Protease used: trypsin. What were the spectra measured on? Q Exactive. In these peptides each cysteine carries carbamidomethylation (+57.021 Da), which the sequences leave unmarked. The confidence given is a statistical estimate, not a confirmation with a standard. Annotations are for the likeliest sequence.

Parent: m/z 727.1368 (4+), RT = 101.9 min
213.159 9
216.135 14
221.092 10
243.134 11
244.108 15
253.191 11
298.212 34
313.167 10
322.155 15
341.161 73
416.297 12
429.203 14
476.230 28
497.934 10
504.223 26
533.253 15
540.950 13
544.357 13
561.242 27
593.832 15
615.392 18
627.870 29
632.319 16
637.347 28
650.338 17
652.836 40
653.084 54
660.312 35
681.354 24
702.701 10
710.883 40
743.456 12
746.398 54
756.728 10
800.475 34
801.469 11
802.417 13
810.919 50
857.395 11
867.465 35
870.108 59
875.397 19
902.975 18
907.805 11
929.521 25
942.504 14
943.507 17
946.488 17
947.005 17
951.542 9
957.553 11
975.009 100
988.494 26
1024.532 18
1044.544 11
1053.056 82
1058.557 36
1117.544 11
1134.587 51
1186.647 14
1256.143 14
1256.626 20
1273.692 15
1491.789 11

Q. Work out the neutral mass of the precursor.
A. By the relation M = (m/z − 1.00728) × 4, M is 2904.518 Da.

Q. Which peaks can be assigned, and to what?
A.
| m/z | ion |
|---|---|
| 216.135 | int. SK |
| 221.092 | int. YG |
| 243.134 | int. LE |
| 244.108 | int. GW |
| 298.212 | b3 |
| 341.161 | int. PGW |
| 416.297 | y3 |
| 497.934 | y14³⁺ |
| 504.223 | int. PGWY |
| 540.950 | y15³⁺ |
| 544.357 | y4 |
| 561.242 | int. PGWYG |
| 593.832 | y11²⁺ |
| 615.392 | y5 |
| 637.347 | y12²⁺ |
| 650.338 | y19³⁺ |
| 652.836 | y25⁴⁺ |
| 653.084 | y25⁴⁺ 13C |
| 660.312 | int. PGWYGV |
| 710.883 | y13²⁺ |
| 743.456 | y7 |
| 746.398 | y14²⁺ |
| 756.728 | y22³⁺ |
| 800.475 | y8 |
| 802.417 | y15-NH3²⁺ |
| 810.919 | y15²⁺ |
| 867.465 | y16²⁺ |
| 870.108 | y25³⁺ |
| 902.975 | y17²⁺ |
| 907.805 | y26³⁺ |
| 929.521 | y9 |
| 946.488 | y18²⁺ |
| 975.009 | y19²⁺ |
| 1024.532 | y20²⁺ |
| 1053.056 | y21²⁺ |
| 1058.557 | y10 |
| 1134.587 | y22²⁺ |
| 1186.647 | y11 |
| 1256.143 | y24²⁺ |
| 1273.692 | y12 |
| 1491.789 | y14 |

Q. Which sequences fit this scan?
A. AILPGWYGVGSALEAFSKEEGGAAQLKR - firm, 99%